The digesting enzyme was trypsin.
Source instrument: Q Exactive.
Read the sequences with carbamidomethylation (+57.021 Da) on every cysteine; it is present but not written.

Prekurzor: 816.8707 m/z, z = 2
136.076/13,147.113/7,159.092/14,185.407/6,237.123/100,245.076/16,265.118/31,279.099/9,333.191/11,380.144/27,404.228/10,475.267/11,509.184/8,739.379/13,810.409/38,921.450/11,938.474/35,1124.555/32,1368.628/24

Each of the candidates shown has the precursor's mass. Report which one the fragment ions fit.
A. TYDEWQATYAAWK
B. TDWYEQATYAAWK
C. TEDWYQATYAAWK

Option A: TYDEWQATYAAWK.

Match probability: 0.99
Peak labels:
237.123 a2
810.409 y7
938.474 y8
1124.555 y9
265.118 b2
380.144 b3
1368.628 y11
245.076 internal DE
159.092 immonium W
739.379 y6
136.076 immonium Y
475.267 y4
333.191 y2
921.450 y8-NH3
404.228 y3
279.099 internal YD
509.184 b4
147.113 y1